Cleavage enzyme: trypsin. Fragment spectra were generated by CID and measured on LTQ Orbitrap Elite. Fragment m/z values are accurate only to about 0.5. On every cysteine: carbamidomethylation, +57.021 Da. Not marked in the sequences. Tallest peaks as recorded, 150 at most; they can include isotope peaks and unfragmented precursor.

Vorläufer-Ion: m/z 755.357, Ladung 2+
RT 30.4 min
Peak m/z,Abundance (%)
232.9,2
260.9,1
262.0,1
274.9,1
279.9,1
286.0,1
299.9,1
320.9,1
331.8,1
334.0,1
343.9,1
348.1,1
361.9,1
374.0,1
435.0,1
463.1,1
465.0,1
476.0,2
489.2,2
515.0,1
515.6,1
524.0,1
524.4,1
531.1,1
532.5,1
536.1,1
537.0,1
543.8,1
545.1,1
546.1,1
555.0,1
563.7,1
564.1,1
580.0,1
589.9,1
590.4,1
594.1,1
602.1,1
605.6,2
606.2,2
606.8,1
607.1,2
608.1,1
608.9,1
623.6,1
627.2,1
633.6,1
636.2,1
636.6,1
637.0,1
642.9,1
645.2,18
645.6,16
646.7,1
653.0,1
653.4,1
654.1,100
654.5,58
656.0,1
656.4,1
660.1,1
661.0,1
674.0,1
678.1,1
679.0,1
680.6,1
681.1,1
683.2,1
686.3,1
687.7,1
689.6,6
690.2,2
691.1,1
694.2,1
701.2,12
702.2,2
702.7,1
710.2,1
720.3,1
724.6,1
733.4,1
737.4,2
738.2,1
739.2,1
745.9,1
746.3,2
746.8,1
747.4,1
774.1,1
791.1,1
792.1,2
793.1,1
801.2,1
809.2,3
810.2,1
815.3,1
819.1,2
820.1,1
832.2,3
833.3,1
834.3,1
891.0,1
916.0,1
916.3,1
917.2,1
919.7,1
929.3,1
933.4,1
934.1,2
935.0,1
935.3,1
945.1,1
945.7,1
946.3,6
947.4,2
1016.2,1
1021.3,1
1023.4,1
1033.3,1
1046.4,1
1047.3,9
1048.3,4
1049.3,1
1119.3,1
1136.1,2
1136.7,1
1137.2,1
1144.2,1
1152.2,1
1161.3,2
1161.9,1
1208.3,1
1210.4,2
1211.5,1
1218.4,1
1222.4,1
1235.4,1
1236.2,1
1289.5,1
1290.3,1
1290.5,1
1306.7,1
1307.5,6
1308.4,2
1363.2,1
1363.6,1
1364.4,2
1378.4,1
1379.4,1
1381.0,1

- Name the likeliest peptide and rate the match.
  MAPYTNMPDDVKK
Posterior probability: 99%
Next best: none

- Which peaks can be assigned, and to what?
  y4 489.2, y11-18^2+ 645.2, y11^2+ 654.1, y12^2+ 689.6, y6 701.2, y6 isotope 702.2, b7-17 792.1, b7-17 isotope 793.1, b7 809.2, b7 isotope 810.2, y7 832.2, y7 isotope 833.3, y8 946.3, y8 isotope 947.4, y9 1047.3, y9 isotope 1048.3, y11 1307.5, y11 isotope 1308.4

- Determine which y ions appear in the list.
  y4, y6, y7, y8, y9, y11 and y12.